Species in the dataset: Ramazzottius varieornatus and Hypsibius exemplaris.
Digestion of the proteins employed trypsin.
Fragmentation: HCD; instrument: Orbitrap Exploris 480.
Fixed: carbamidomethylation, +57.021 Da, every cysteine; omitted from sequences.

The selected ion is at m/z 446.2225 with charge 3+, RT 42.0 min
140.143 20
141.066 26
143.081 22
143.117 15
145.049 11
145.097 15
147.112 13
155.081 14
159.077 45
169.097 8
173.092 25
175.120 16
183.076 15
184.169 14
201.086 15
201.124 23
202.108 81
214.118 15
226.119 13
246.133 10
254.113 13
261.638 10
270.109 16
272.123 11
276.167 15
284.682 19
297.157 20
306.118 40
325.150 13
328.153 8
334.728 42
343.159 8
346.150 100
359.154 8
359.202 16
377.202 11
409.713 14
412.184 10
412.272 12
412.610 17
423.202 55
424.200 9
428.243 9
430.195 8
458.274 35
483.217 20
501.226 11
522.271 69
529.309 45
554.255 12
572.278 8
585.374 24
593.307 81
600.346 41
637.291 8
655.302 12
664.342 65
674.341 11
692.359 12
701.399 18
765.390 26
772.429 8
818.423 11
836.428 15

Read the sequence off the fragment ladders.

The neutral mass is 1335.646 Da for the 3+ precursor at m/z 446.2225.

y-ion ladder, read starting at the C-terminus, from H2O plus a proton (19.018):
y1 175.120: +156.102 = R
y2 276.167: +101.047 = T
y3 423.202: +147.035 = M(+15.99)
y4 522.271: +99.069 = V
y5 593.307: +71.036 = A
y6 664.342: +71.035 = A
y7 765.390: +101.048 = T
y8 836.428: +71.038 = A
MH+ exceeds the last y ion by 500.22, corresponding to a gap that this step does not resolve

b series | from N-terminus | start H+ (1.007):
b2 159.077: +158.070 = a gap that fits A + S, or G + T (order open)
b4 359.154: +200.077 = a gap that fits A + E (order open)
b5 430.195: +71.041 = A
b6 501.226: +71.031 = A

Result: {158.070}{200.077}AAATAAVM(ox)TR, incomplete where a mass is shown.

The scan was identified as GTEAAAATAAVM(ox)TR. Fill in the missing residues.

GT accounts for the 158.070 gap (calc. 158.069).
EA accounts for the 200.077 gap (calc. 200.080).
The peptide's calculated mass is 1335.645 Da.

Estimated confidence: 0.99
Peak assignments: [(593.31, "y5"), (522.27, "y4"), (664.34, "y6"), (423.20, "y3"), (529.31, "y5-CH4SO"), (159.08, "b2"), (600.35, "y6-CH4SO"), (458.27, "y4-CH4SO"), (765.39, "y7"), (141.07, "b2-H2O"), (483.22, "b6-H2O"), (297.16, "y5++"), (270.11, "b3-H2O"), (175.12, "y1"), (359.20, "y3-CH4SO"), (276.17, "y2"), (214.12, "int. AAA"), (836.43, "y8"), (409.71, "y8-H2O++"), (254.11, "int. EAA-H2O"), (655.30, "b8-H2O"), (554.26, "b7-H2O"), (501.23, "b6"), (818.42, "y8-H2O"), (272.12, "int. EAA"), (261.64, "y4++"), (412.18, "b5-H2O"), (430.20, "b5"), (343.16, "int. EAAA"), (772.43, "y8-CH4SO"), (359.15, "b4")]